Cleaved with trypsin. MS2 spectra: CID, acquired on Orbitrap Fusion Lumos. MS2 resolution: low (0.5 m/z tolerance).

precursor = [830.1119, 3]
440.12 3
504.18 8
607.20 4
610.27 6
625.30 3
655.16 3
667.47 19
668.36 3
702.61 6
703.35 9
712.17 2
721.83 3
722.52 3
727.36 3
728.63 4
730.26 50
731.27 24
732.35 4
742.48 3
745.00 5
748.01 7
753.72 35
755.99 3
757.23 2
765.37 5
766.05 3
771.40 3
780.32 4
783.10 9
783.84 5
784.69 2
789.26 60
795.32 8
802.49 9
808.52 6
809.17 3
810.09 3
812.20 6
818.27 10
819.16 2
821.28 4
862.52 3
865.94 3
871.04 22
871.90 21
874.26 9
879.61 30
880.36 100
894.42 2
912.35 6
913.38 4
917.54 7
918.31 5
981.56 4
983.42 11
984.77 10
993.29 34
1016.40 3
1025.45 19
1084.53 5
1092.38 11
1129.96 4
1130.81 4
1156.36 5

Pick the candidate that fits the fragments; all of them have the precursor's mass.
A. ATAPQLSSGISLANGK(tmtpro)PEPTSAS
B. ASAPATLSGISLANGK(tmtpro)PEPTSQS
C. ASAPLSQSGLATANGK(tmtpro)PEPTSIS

(C)
Ion types: b and y; matched: 2 for A, 5 for B and 21 for C.

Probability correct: 99%
Fragment annotation:
440.12	b5
504.18	y5
667.47	y10^2
703.35	y11^2
730.26	y7
731.27	y7 iso1
753.72	y12^2
789.26	y13^2
871.04	b16-H2O^2
874.26	y15^2
880.36	b16^2
894.42	b10-H2O
912.35	b10
913.38	b10 iso1
917.54	y16^2
981.56	y17^2
983.42	b11
993.29	b18^2
1025.45	y18^2
1084.53	b12
1092.38	b20^2